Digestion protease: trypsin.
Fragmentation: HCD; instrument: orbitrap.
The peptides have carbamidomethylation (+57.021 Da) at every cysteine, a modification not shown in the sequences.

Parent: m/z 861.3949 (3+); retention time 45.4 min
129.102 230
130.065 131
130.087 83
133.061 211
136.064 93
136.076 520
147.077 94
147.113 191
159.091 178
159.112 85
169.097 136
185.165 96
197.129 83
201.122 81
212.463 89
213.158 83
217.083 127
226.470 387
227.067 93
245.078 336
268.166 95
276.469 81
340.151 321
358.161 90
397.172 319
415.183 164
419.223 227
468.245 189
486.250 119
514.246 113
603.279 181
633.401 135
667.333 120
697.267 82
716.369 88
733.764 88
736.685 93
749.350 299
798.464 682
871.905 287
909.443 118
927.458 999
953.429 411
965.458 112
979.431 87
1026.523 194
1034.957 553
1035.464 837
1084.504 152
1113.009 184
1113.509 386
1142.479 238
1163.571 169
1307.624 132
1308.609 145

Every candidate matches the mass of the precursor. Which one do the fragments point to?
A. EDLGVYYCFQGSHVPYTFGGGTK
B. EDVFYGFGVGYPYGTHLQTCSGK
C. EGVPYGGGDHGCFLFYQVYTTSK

Option A: EDLGVYYCFQGSHVPYTFGGGTK. Matched b and y ions per candidate: 16 for A, 2 for B and 2 for C.

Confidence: 0.99
Annotation:
* 927.46 = y9
* 1035.46 = y18^2+i
* 1034.96 = y18^2
* 136.08 = imm. Y
* 953.43 = y17^2
* 1113.51 = y20^2+i
* 245.08 = b2
* 340.15 = b3-H2O
* 397.17 = b4-H2O
* 871.91 = y16^2
* 129.10 = y1-H2O
* 419.22 = y5
* 1026.52 = y10
* 147.11 = y1
* 1113.01 = y20^2
* 1163.57 = y11
* 415.18 = b4
* 1084.50 = y19^2
* 1307.62 = y13
* 217.08 = a2
* 667.33 = y7
* 909.44 = y9-H2O
* 514.25 = b5
* 227.07 = b2-H2O
* 358.16 = b3
* 130.09 = y1-NH3
* 197.13 = int(VP)